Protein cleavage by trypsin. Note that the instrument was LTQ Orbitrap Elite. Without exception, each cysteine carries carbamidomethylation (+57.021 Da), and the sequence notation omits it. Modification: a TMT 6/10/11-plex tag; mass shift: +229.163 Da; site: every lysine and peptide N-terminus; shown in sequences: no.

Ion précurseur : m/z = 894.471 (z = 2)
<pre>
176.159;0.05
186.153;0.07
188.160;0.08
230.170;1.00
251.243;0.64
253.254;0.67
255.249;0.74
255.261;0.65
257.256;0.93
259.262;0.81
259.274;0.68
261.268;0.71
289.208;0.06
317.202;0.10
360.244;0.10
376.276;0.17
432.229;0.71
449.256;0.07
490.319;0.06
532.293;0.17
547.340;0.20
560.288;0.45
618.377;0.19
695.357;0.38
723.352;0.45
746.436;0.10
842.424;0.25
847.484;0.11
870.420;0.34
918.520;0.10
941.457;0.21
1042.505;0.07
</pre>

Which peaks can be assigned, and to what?
376.276 [y1 +K]; 490.319 [y2 +N]; 547.340 [y3 +G]; 618.377 [y4 +A]; 746.436 [y5 +Q]; 847.484 [y6 +T]; 918.520 [y7 +A]; 317.202 [b1 +S]; 432.229 [b2 +D]; 560.288 [b3 +Q]; 723.352 [b4 +Y]; 870.420 [b5 +F]; 941.457 [b6 +A]; 1042.505 [b7 +T]; 289.208 [a1]; 532.293 [a3]; 695.357 [a4]; 842.424 [a5]; 230.170 [tag ion]

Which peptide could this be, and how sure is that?
SDQYFATQAGNK (confidence 99%)

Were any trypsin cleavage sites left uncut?
No, none.